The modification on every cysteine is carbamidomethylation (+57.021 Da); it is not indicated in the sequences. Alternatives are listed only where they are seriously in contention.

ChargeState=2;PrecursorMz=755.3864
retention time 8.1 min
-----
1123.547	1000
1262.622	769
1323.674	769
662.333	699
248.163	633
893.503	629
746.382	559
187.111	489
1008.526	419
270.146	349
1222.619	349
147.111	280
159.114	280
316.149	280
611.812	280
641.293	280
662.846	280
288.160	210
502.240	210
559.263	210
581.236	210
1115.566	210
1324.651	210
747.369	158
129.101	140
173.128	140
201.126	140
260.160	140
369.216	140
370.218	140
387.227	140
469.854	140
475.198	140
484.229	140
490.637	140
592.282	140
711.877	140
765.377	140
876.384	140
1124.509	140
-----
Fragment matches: [(147.11, "y(1)"), (159.11, "a(2)"), (173.13, "internal VT-CO"), (187.11, "b(2)"), (201.13, "internal VT"), (248.16, "y(2)"), (260.16, "a(3)"), (270.15, "b(3)-H2O"), (288.16, "b(3)"), (369.22, "b(4)-H2O"), (387.23, "b(4)"), (502.24, "b(10)-NH3++"), (611.81, "y(11)++"), (662.33, "y(12)++"), (711.88, "y(13)++"), (746.38, "parent-H2O++"), (893.50, "y(8)"), (1008.53, "y(9)"), (1115.57, "b(11)-H2O"), (1123.55, "y(10)"), (1222.62, "y(11)"), (1262.62, "b(12)"), (1323.67, "y(12)")]
Top candidate: SVTVDDKTSSIETK
Estimated confidence: 99%
Molecular formula: C62H108N16O27
Error: +0.8 ppm
Share of listed intensity explained: 75%
Bond coverage: 8 of 13
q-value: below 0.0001
Observed mass: 1508.758 Da
Stretches of unproven order: K7-E12

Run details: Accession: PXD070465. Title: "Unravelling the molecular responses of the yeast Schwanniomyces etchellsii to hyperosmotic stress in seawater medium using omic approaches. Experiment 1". Digested with trypsin. Spectrometer: TripleTOF 6600+.